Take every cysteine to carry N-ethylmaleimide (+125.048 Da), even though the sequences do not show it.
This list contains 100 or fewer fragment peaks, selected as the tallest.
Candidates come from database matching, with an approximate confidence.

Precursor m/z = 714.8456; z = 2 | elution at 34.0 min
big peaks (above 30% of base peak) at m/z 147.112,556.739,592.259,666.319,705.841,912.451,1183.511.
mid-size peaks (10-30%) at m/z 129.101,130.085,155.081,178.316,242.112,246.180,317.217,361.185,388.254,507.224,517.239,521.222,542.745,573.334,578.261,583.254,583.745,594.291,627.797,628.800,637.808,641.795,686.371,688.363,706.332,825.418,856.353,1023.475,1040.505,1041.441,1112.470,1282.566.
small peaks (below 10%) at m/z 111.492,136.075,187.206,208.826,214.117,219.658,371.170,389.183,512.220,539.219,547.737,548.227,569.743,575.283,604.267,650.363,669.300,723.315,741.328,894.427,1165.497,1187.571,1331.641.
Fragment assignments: y1 +K at 147.112, y2 +V at 246.180, y3 +A at 317.217, y4 +A at 388.254, y6 +GQ at 573.334, y7 +D at 688.363, y8 +H at 825.418, y9 +S at 912.451, y10 +Q at 1040.505, y11 +F at 1187.571, y11 2+ at 594.291, y12 2+ +S at 637.808, y13 +G at 1331.641, y13 2+ at 666.319, b2 +PG at 155.081, b3 +S at 242.112, b4 +F at 389.183, b5 +Q at 517.239, b6 +S at 604.267, b7 +H at 741.328, b7 2+ at 371.170, b8 +D at 856.353, b10 +GQ at 1041.441, b10 2+ at 521.222, b11 +A at 1112.470, b11 2+ at 556.739, b12 +A at 1183.511, b12 2+ at 592.259, b13 +V at 1282.566, b13 2+ at 641.795, y1-H2O at 129.101, y1-NH3 at 130.085, y9-H2O at 894.427, y10-NH3 at 1023.475, y12-H2O 2+ at 628.800, b7-H2O at 723.315, b10-H2O 2+ at 512.220, b11-H2O 2+ at 547.737, b11-NH3 2+ at 548.227, b12-H2O at 1165.497, b12-H2O 2+ at 583.254, b12-NH3 2+ at 583.745, a3 at 214.117, a4 at 361.185, p-H2O 2+ at 705.841, p-NH3 2+ at 706.332
Putative peptide: PGSFQSHDGQAAVK
Match probability: 99%
Modified residues: none | Formula: C61H93N19O21 | Calculated monoisotopic mass: 1427.6793 Da | Matched intensity: 87%

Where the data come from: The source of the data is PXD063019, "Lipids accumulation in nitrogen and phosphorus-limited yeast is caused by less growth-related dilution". The study's record names Yarrowia lipolytica and Rhodotorula toruloides. Sample conditions: strain: IFO0880; material: cells; method: label-free data-dependent acquisition, Orbitrap Fusion Lumos. Digestion: trypsin. Fragmentation was carried out by HCD.